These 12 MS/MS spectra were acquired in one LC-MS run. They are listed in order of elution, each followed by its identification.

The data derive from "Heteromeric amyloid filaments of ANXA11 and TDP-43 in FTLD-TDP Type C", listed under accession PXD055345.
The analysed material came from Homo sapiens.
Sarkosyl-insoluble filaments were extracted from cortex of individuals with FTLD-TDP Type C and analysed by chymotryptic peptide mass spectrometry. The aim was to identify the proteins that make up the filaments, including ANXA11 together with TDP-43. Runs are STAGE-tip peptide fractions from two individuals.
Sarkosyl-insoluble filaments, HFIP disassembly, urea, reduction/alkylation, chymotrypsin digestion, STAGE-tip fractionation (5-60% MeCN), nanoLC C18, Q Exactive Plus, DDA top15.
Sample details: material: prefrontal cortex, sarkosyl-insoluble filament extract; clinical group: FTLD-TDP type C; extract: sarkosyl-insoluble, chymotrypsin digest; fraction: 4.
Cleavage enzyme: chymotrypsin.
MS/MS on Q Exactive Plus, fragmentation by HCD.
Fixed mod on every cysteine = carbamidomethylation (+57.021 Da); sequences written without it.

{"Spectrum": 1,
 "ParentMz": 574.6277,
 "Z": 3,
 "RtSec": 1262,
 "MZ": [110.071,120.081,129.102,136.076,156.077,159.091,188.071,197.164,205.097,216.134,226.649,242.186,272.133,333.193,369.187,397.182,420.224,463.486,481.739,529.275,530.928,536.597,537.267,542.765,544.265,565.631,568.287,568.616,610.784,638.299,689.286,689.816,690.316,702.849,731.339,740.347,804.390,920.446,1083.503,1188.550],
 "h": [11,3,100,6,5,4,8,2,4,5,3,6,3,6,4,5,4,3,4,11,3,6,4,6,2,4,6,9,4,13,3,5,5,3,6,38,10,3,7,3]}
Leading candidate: IKTSAHYEENKSKW as its M+1 isotope
Certainty: 0.99
Other possibilities: none found
Modified residues: none; Organism: Homo sapiens
Fragment ions:
  110.071 imm H
  136.076 imm Y
  159.091 imm W
  205.097 y1
  242.186 b2
  333.193 y2
  397.182 int. TSAH
  420.224 y3
  536.597 y13+++
  568.287 precursor-H2O+++
  568.616 precursor-NH3+++
  610.784 y9++
  689.816 y11++
  690.316 y11++ isotope
  731.339 y12-H2O++
  740.347 y12++
  804.390 y13++
  920.446 y7
  1083.503 y8

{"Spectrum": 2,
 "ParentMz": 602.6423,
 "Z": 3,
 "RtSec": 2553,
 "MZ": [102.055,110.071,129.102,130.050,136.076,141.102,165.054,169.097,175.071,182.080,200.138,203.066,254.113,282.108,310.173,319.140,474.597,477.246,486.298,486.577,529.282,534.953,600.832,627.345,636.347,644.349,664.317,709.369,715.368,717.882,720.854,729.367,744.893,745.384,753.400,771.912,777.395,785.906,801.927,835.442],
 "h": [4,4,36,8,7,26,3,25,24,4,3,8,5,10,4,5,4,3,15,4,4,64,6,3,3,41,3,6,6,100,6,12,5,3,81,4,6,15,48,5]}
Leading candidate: DSPAFSNDVIRKRHY as its M+1 isotope
Certainty: 0.99
Other possibilities: none found
Modified residues: none; Organism: Homo sapiens
Fragment ions:
  110.071 imm H
  136.076 imm Y
  141.102 int. PA-CO
  169.097 int. PA
  175.071 a2
  182.080 y1
  203.066 b2
  282.108 b3-H2O
  319.140 y2
  486.298 y7++
  534.953 y13+++
  600.832 y9++
  644.349 y10++
  709.369 y11-NH3++
  717.882 y11++
  744.893 y12-NH3++
  753.400 y12++
  801.927 y13++

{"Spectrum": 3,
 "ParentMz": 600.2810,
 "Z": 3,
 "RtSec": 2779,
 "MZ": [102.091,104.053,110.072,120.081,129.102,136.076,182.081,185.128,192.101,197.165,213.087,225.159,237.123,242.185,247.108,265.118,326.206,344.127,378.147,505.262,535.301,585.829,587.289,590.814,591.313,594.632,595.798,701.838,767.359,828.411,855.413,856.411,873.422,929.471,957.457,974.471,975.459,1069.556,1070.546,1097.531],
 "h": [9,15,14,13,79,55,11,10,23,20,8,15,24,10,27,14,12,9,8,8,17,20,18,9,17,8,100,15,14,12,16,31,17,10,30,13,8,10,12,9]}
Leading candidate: YTMPDPRNPKQSNSY as its M+1 isotope
Certainty: 0.90
Other possibilities: none found
Modified residues: none; Organism: Homo sapiens
Fragment ions:
  104.053 imm M
  136.076 imm Y
  182.081 y1
  237.123 a2
  247.108 b2-H2O
  265.118 b2
  344.127 int. MPD
  378.147 b3-H2O
  587.289 y10-NH3++
  595.798 y10++
  701.838 y12++
  767.359 y13++

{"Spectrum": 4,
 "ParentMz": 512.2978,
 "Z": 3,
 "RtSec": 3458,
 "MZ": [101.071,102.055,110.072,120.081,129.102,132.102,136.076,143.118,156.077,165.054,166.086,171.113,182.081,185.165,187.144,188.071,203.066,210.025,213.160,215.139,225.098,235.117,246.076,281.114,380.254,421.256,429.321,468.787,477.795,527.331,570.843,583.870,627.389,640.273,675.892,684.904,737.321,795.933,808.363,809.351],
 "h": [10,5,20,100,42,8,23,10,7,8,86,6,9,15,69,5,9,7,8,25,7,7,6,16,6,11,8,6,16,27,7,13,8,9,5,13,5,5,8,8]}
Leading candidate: NRLKNSKIVISDF as its M+1 isotope
Certainty: 0.99
Other possibilities: none found
Modified residues: none; Organism: Homo sapiens
Fragment ions:
  120.081 imm F
  166.086 y1
  185.165 int. IV-CO
  203.066 int. SD
  213.160 int. IV
  281.114 y2
  421.256 b7++
  468.787 b8-H2O++
  477.795 b8++
  527.331 b9++
  583.870 b10++
  627.389 b11++
  675.892 b12-H2O++
  684.904 b12++

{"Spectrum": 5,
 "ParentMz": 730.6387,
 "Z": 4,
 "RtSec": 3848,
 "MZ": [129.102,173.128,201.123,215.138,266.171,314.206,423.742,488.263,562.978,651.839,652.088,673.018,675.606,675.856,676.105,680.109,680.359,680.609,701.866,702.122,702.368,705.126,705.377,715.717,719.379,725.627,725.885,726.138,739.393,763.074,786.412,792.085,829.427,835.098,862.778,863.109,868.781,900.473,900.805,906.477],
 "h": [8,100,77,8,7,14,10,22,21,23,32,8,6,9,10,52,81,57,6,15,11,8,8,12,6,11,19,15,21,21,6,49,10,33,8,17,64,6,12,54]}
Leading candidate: TVLTESAAKNTDAVRAAKDEVSESRRL as its M+2 isotope
Certainty: 0.95
Other possibilities: none found
Modified residues: none; Organism: Homo sapiens
Fragment ions:
  173.128 a2
  201.123 b2
  215.138 int. LT
  266.171 y4++
  314.206 b3
  423.742 y7++
  488.263 y8++
  562.978 y15+++
  651.839 y24++++
  652.088 y24++++ isotope
  673.018 y18+++
  680.109 y25++++
  680.359 y25++++ isotope
  680.609 y25++++ 2nd isotope
  702.368 b7
  715.717 y19+++
  725.885 precursor-NH3++++
  726.138 precursor-NH3++++ isotope
  739.393 y20+++
  763.074 y21+++
  792.085 y22+++
  835.098 y23+++
  868.781 y24+++
  906.477 y25+++

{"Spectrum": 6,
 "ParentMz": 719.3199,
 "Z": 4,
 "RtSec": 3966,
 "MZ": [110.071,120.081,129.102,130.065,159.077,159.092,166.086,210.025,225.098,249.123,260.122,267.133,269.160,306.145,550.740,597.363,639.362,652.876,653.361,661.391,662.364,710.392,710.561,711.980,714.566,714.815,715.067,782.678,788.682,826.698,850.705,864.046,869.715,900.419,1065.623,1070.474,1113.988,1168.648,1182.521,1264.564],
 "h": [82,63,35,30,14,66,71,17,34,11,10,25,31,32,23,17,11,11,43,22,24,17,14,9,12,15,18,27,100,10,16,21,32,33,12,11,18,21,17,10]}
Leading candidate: HSESGSFRPDSPGSGNARPNNPDWGTF as its M+1 isotope
Certainty: 0.85
Other possibilities: something else, probability 0.15
Modified residues: none; Organism: Homo sapiens
Fragment ions:
  110.071 imm H
  120.081 imm F
  159.077 int. GT
  159.092 imm W
  166.086 y1
  225.098 b2
  249.123 y2-H2O
  267.133 y2
  306.145 y3-H2O
  550.740 b10++
  714.566 precursor-H2O++++
  714.815 b14++
  788.682 b23+++
  850.705 b24+++
  869.715 b25+++
  1182.521 b23++

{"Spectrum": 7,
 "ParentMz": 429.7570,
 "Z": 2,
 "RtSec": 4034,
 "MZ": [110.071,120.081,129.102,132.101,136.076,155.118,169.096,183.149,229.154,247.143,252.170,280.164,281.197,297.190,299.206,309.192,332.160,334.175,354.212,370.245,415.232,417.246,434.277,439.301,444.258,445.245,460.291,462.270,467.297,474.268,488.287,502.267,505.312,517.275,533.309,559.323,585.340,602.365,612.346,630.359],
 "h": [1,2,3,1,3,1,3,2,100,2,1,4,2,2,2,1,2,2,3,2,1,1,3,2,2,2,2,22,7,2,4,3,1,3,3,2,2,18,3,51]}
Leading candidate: KGLYPAPL
Certainty: 0.99
Other possibilities: none found
Modified residues: none; Organism: Homo sapiens
Fragment ions:
  132.101 y1
  136.076 imm Y
  169.096 b2-NH3
  229.154 y2
  280.164 b5++
  281.197 b3-H2O
  299.206 b3
  332.160 int. YPA
  334.175 int. GLY
  434.277 a4
  444.258 b4-H2O
  445.245 b4-NH3
  462.270 b4
  559.323 b5
  602.365 a6
  612.346 b6-H2O
  630.359 b6

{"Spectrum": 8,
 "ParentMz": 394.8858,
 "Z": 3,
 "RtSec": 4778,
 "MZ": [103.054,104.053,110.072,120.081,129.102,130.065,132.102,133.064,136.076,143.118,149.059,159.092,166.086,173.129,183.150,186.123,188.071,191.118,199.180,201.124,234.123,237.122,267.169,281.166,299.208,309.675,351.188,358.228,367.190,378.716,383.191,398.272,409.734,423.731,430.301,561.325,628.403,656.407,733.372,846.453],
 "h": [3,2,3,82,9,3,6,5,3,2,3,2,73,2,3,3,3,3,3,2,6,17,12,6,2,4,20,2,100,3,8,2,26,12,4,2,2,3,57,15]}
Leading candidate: RGHPLGDIVAF as its M+1 isotope
Certainty: 0.99
Other possibilities: none found
Modified residues: none; Organism: Homo sapiens
Fragment ions:
  110.072 imm H
  120.081 imm F
  166.086 y1
  237.122 y2
  281.166 b5++
  309.675 b6++
  351.188 b3
  367.190 b7++
  383.191 int. PLGD
  423.731 b8++
  561.325 b5
  733.372 b7
  846.453 b8

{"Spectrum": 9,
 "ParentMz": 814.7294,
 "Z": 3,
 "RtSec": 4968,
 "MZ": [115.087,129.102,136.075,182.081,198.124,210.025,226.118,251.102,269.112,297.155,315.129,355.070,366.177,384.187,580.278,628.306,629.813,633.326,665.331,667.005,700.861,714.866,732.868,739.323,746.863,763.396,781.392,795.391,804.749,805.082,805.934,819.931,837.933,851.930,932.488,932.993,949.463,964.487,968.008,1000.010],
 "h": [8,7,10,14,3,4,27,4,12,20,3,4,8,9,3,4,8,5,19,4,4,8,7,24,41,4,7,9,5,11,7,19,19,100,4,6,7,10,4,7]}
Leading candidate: RM(ox)GSRDTPELVAYPLPQASSSY as its M+1 isotope
Certainty: 0.90
Other possibilities: none found
Modified residues: oxidation on M2; Organism: Homo sapiens
Fragment ions:
  136.075 imm Y
  182.081 y1
  198.124 int. PQ-CO
  226.118 int. PQ
  251.102 y2-H2O
  269.112 y2
  297.155 int. PQA
  384.187 int. PQAS
  580.278 b10++
  629.813 b11++
  665.331 b12++
  739.323 y7
  746.863 b13++
  795.391 b14++
  851.930 b15++
  949.463 y9
  964.487 b17++
  1000.010 b18++

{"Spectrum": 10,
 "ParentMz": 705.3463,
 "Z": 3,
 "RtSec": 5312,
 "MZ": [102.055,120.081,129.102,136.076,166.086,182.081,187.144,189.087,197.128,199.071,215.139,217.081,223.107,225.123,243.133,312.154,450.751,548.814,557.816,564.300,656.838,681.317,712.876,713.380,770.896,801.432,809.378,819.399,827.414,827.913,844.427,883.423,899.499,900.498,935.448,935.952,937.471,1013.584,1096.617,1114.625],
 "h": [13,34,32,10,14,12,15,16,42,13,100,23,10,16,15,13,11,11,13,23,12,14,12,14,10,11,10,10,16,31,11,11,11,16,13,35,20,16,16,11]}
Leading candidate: ELSENDLNFIKQSKDGAGF as its M+2 isotope
Certainty: 0.90
Other possibilities: none found
Modified residues: none; Organism: Homo sapiens
Fragment ions:
  102.055 a1
  120.081 imm F
  166.086 y1
  189.087 int. SE-CO
  199.071 int. SE-H2O
  215.139 a2
  217.081 int. SE
  223.107 y2
  225.123 b2-H2O
  243.133 b2
  312.154 b3-H2O
  681.317 y7
  712.876 y13++
  713.380 y13++ isotope
  809.378 y8
  827.414 y15++
  827.913 y15++ isotope
  883.423 y16-NH3++
  935.448 y17++
  935.952 y17++ isotope
  937.471 y9

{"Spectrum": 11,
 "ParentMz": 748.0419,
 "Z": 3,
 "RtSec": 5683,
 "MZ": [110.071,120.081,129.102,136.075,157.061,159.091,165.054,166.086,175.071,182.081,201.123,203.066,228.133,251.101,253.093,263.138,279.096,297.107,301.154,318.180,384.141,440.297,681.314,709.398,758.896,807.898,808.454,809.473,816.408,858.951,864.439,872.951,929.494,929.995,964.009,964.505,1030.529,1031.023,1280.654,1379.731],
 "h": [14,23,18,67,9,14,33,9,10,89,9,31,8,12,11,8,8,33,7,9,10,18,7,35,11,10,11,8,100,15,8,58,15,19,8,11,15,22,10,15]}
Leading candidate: IRGLPGDVTNQEVHDLLSDY as its M+1 isotope
Certainty: 0.99
Other possibilities: none found
Modified residues: none; Organism: Homo sapiens
Fragment ions:
  110.071 imm H
  136.075 imm Y
  175.071 int. SD-CO
  182.081 y1
  201.123 int. VT
  203.066 int. SD
  253.093 int. HD
  279.096 y2-H2O
  297.107 y2
  384.141 y3
  440.297 b4
  709.398 b7
  758.896 b14++
  807.898 b15-NH3++
  816.408 b15++
  864.439 b16-NH3++
  872.951 b16++
  929.494 b17++
  929.995 b17++ isotope
  964.009 b18-H2O++
  964.505 b18-H2O++ isotope
  1030.529 b19++
  1031.023 b19++ isotope
  1280.654 b12
  1379.731 b13

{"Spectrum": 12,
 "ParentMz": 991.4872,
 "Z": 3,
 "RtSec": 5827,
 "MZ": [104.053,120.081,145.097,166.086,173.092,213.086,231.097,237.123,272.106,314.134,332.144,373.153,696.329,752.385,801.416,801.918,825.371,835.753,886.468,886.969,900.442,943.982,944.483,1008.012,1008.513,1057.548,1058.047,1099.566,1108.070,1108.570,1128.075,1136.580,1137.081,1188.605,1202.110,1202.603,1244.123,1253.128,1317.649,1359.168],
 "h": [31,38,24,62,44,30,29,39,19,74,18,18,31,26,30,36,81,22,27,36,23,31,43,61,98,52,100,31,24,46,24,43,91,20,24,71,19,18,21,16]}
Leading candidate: DSVSGLHEPPVDRIVGLDQVTGMTETAF as its M+2 isotope
Certainty: 0.90
Other possibilities: none found
Modified residues: none
Fragment ions:
  104.053 imm M
  120.081 imm F
  145.097 int. TA-CO
  166.086 y1
  173.092 int. TA
  213.086 int. TE-H2O
  231.097 int. TE
  237.123 y2
  314.134 int. TET-H2O
  332.144 int. TET
  696.329 b7
  801.416 b15++
  801.918 b15++ isotope
  825.371 b8
  886.468 b17++
  886.969 b17++ isotope
  943.982 b18++
  944.483 b18++ isotope
  1008.012 b19++
  1008.513 b19++ isotope
  1057.548 b20++
  1058.047 b20++ isotope
  1099.566 b21-NH3++
  1108.070 b21++
  1108.570 b21++ isotope
  1128.075 b22-NH3++
  1136.580 b22++
  1137.081 b22++ isotope
  1202.110 b23++
  1202.603 b23++ isotope
  1359.168 b26-NH3++